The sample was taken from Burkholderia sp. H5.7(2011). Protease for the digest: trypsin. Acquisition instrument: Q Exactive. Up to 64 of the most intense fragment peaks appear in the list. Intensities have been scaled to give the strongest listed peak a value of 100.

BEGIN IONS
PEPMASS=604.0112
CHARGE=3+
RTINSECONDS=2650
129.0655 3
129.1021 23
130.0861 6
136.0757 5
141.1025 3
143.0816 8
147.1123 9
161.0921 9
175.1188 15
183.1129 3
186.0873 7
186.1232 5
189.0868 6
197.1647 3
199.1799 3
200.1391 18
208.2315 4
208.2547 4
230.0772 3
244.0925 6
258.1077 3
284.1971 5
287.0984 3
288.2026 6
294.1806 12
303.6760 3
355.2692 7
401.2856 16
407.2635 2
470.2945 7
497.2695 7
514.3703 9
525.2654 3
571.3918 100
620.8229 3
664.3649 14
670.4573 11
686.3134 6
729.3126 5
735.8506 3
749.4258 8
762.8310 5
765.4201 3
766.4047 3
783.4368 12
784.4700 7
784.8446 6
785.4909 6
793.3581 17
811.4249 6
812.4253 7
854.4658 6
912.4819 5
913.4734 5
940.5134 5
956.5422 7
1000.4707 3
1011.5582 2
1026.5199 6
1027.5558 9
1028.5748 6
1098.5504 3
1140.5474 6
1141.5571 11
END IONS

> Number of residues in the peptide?
17 residues.

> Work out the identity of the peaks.
175.1188 [y1], 288.2026 [y2], 401.2856 [y3], 514.3703 [y4], 571.3918 [y5], 670.4573 [y6], 956.5422 [y9], 355.2692 [b3], 470.2945 [b4], 783.4368 [b7], 854.4658 [b8], 1026.5199 [b10], 1140.5474 [b11], 765.4201 [b7-H2O], 766.4047 [b7-NH3], 129.0655 [internal AG], 186.0873 [internal QG], 230.0772 [internal DN], 244.0925 [internal DQ], 284.1971 [internal GIL], 287.0984 [internal GDN]

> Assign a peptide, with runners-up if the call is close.
1) KLLDQGQAGDNVGILLR: secure

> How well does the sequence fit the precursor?
Calc. m/z 604.0109, error +0.5 ppm.

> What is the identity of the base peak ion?
It is y5 at m/z 571.3918: the last 5 residues (GILLR), charge 1+.

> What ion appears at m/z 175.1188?
Peak at m/z 175.1188, assigned y1: the last residue (R), charge 1+.

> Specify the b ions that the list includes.
b3, b4, b7, b8, b10 and b11.